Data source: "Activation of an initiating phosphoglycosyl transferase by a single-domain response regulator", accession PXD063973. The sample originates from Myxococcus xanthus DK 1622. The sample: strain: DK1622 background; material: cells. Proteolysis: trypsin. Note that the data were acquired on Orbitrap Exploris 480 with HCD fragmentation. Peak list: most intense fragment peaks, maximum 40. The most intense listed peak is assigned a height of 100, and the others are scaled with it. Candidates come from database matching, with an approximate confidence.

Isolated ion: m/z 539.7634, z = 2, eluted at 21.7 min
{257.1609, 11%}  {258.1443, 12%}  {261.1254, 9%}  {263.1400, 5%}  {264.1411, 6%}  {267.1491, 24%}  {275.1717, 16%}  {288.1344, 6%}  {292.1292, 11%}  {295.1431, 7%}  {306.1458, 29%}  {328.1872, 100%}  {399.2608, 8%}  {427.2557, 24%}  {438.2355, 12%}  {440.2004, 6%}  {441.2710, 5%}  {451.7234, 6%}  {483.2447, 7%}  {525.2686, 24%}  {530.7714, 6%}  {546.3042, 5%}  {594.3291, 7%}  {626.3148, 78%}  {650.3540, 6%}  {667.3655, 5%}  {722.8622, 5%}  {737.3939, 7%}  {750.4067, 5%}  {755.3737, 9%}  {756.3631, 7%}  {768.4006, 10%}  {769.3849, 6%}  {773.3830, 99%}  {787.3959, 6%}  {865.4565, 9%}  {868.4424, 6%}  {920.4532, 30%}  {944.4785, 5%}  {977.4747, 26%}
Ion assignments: 257.1609 -> y2-H2O; 258.1443 -> y2-NH3; 263.1400 -> y4^2+; 267.1491 -> FF-CO internal; 275.1717 -> y2; 288.1344 -> b3-H2O; 292.1292 -> YQ internal; 295.1431 -> FF internal; 306.1458 -> b3; 438.2355 -> y3; 451.7234 -> y7-H2O^2+; 525.2686 -> y4; 626.3148 -> y5; 755.3737 -> y6-H2O; 756.3631 -> y6-NH3; 773.3830 -> y6; 920.4532 -> y7; 977.4747 -> y8
Shortlist:
- TGFFTSYQK: 0.99
PTMs: none
Monoisotopic mass: 1077.5131 Da
Precursor error: -0.8 ppm
Bond coverage: 7 of 8
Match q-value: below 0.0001
Protein match: FAD-binding FR-type domain-containing protein (MXAN_5336, Q1D1I7)
Location: 856-864
Taxon: Myxococcus xanthus
Residues whose order the peaks leave open: Q8-K9